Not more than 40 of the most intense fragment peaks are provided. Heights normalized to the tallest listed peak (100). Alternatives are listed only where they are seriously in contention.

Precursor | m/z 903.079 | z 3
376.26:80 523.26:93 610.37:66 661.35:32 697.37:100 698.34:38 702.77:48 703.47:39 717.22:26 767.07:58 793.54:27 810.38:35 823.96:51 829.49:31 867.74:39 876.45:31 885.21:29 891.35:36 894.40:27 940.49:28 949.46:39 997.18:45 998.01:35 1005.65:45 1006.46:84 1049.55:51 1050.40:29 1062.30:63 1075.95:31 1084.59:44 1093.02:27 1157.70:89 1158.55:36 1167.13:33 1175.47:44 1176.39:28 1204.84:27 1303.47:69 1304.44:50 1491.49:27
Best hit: NQDETEDTELQGMNEYLSSFK[TMT6plex] (99%)
Modified residues: a TMT 6/10/11-plex tag on K21; Chemical formula: C111[13C]4H176N27[15N]O45S; Calculated mass: 2706.2170 Da; Share of listed intensity explained: 54%; Bonds covered: 11 of 20; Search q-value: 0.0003; Source protein: Chromodomain-helicase-DNA-binding protein 4 (CHD4, Q14839); Protein positions: 1261-1281; Protein's organism: Homo sapiens; Precursor neutral mass: 2706.215 Da; Stretches of unproven order: N1-E6, D7-E9, G12-M13, N14-E15
Peak identities:
y(1): 376.26
y(2): 523.26
y(3): 610.37
y(4): 697.37
y(4) 13C: 698.34
y(10)²⁺: 702.77
b(6): 717.22
y(11)²⁺: 767.07
y(5): 810.38
b(15)²⁺: 867.74
b(16)-H2O²⁺: 940.49
b(16)²⁺: 949.46
b(18)²⁺: 1049.55
b(9): 1062.30
b(19)²⁺: 1093.02
b(10) or y(18)²⁺: 1175.47
b(11): 1303.47
b(11) 13C: 1304.44
b(13): 1491.49

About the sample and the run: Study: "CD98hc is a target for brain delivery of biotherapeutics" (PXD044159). The biological source of the sample is Homo sapiens. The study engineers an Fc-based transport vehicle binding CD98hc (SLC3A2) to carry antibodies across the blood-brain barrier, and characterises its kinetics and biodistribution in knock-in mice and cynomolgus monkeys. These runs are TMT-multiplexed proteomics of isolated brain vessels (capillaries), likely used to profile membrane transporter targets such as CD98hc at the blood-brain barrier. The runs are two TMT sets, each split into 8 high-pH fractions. The proteins were cleaved with trypsin. The instrument was Orbitrap Fusion, and the fragmentation method was CID. Fragment masses are of low resolution, good to about 0.5 m/z.